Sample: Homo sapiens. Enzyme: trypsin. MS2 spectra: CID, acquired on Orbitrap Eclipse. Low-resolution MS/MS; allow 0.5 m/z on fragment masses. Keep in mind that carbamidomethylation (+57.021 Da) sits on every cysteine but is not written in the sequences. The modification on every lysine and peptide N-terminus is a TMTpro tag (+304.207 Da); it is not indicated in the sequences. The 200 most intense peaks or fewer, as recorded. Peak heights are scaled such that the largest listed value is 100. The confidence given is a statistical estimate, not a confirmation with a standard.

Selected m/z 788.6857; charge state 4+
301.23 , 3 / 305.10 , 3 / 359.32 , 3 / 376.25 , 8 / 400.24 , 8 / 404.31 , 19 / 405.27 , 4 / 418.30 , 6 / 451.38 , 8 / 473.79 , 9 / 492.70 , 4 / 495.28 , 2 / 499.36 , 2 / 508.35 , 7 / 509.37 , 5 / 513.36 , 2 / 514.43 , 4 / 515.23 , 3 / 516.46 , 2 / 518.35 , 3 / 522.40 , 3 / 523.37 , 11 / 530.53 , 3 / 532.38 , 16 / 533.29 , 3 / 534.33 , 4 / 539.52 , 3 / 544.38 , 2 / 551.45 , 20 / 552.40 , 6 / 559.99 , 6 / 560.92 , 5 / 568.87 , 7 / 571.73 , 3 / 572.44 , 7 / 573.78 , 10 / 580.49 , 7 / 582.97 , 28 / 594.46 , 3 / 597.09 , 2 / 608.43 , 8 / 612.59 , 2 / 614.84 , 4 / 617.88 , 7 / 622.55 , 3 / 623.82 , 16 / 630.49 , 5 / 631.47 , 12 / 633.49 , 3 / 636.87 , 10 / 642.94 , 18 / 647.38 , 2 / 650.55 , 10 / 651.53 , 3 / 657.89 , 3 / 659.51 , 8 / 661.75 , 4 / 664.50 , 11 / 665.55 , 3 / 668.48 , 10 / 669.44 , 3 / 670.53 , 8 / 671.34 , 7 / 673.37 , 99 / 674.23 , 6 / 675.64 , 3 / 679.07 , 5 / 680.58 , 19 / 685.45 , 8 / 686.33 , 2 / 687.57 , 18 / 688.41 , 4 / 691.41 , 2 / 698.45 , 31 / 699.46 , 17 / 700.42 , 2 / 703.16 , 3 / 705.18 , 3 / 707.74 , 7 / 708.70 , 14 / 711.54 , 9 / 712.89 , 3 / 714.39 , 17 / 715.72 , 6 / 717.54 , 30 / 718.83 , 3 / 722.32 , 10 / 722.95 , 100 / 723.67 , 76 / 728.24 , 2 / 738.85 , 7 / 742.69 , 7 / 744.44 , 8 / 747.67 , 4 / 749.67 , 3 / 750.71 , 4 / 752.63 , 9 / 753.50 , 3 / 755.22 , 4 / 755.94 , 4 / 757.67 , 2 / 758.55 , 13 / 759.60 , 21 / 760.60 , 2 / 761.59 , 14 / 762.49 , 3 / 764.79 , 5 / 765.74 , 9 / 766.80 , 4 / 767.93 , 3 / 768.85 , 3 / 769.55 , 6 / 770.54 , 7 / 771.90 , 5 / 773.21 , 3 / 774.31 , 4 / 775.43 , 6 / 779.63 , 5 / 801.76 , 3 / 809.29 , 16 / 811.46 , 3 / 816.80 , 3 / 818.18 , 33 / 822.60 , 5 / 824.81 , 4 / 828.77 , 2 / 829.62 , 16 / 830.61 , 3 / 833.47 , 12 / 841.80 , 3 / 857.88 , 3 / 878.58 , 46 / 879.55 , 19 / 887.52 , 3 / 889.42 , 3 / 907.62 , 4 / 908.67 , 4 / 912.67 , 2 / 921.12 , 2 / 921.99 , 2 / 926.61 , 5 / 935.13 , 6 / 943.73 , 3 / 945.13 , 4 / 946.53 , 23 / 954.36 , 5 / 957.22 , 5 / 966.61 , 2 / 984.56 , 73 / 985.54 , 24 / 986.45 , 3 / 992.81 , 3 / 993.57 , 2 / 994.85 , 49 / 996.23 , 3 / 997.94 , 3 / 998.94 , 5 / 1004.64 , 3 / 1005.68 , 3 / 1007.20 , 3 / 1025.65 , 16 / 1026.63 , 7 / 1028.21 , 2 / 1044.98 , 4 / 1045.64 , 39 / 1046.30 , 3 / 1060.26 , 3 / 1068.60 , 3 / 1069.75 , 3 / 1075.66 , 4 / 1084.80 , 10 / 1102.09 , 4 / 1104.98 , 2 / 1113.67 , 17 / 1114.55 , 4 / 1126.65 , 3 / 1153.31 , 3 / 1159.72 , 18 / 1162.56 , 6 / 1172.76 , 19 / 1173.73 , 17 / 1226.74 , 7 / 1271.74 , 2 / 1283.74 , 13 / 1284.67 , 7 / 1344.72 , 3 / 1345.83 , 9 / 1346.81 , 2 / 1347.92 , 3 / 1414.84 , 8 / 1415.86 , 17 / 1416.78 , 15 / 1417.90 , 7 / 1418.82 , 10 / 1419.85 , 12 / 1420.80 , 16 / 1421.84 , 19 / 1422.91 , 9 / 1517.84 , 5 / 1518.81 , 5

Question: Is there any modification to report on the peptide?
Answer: Modifications to report: none.

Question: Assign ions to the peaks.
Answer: 723.67 b18 3+; 984.56 y10; 994.85 y19 2+; 818.18 b13 2+; 582.97 b9 2+; 985.54 y10 iso1; 759.60 y15 2+; 687.57 y7; 1113.67 y11; 1420.80 y14; 532.38 b8 2+; 829.62 b6; 761.59 b12 2+; 1283.74 y13; 758.55 y8; 631.47 b10 2+ or y18 3+; 1084.80 b18 2+; 670.53 y7-NH3; 685.45 b4; 572.44 b3; 1226.74 y12; 1284.67 y13 iso1; 1517.84 y15; 926.61 b7; 630.49 y6; 1518.81 y15 iso1; 688.41 y7 iso1; 1114.55 y11 iso1; 830.61 b6 iso1; 887.52 y9; 359.32 y3; 686.33 b4 iso1

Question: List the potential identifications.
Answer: GPILGSPHTPLFLPHGLEPEAGGTLPSR - 99%

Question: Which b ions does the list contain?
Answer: b3, b4, b6, b7, b8, b9, b12, b13 and b18.

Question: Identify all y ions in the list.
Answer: y3, y6, y7, y8, y9, y10, y11, y12, y13, y14, y15 and y19.

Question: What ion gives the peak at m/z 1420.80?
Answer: m/z 1420.80 is due to y14, that is, the last 14 residues (HGLEPEAGGTLPSR), charge 1+.